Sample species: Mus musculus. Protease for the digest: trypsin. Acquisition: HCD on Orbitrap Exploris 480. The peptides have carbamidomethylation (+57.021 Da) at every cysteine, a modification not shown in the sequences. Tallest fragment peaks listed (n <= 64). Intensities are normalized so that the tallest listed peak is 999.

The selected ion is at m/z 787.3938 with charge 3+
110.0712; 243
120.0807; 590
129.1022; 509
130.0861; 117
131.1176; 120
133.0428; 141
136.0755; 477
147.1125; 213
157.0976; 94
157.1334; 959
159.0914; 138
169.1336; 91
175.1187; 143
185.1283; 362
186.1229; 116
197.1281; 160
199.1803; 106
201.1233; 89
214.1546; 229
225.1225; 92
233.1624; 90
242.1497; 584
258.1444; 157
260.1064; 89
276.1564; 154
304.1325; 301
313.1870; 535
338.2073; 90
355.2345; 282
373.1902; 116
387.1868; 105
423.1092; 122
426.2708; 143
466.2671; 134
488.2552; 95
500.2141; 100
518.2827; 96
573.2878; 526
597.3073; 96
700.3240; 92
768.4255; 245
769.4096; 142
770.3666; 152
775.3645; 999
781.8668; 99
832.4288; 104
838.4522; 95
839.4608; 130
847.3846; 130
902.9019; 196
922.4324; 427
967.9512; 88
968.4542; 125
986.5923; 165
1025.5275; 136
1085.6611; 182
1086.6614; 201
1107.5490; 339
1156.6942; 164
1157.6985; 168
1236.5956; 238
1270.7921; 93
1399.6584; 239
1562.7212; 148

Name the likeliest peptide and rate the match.
ALQLLQMYYEGKFPCLEEK 99%

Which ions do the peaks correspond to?
| m/z | ion |
|---|---|
| 775.36 | y6 |
| 157.13 | a2 |
| 120.08 | imm F |
| 242.15 | LQ internal |
| 313.19 | b3 |
| 129.10 | y1-H2O |
| 136.08 | imm Y |
| 922.43 | y7 |
| 185.13 | b2 |
| 1107.55 | y9 |
| 355.23 | LQL internal |
| 1399.66 | y11 |
| 1236.60 | y10 |
| 214.15 | LQ-CO internal |
| 147.11 | y1 |
| 902.90 | y14-NH3^2 |
| 258.14 | y2-H2O |
| 276.16 | y2 |
| 1562.72 | y12 |
| 426.27 | b4 |
| 133.04 | imm C(cam) |
| 847.38 | y13^2 |
| 968.45 | y15^2 iso1 |
| 130.09 | y1-NH3 |
| 373.19 | LQM internal |
| 186.12 | GK internal |
| 387.19 | y3-H2O |
| 500.21 | PCLE internal |
| 781.87 | y12^2 |
| 518.28 | y4 |
| 700.32 | y11^2 |
| 260.11 | QM internal |
| 967.95 | y15^2 |

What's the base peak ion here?
Identity of m/z 775.3645: y6 - the last 6 residues (PCLEEK), charge 1+.